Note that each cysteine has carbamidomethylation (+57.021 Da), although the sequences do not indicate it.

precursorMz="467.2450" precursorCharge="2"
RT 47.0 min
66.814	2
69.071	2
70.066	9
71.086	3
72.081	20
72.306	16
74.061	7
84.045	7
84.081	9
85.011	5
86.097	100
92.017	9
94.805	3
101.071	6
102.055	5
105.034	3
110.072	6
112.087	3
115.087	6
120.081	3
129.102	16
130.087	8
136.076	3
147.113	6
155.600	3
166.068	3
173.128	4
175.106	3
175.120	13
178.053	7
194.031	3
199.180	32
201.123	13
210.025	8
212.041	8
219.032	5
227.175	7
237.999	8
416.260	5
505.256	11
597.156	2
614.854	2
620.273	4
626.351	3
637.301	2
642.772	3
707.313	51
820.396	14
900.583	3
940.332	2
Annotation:
86.097  Imm-L/I
707.313  y6
199.180  a2
72.081  Imm-V
820.396  y7
201.123  int LS
175.120  y1
505.256  y4
227.175  b2
173.128  int LS-CO
620.273  y5
112.087  Imm-R-NH3
Proposed sequence: ILSDCAVR
P(correct): 98%
Mods: only the fixed ones
Chemical formula: C38H68N12O13S
Precursor mass error: +0.5 ppm
Intensity explained: 57%
From protein: Nuclear cap-binding protein subunit 1 (Cbp80, Q7K4N3)
Taxon: Drosophila melanogaster
Order taken from the database: C5-V7

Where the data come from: The specimen is from Drosophila melanogaster. Protease used: trypsin. The measurements were made on Q Exactive.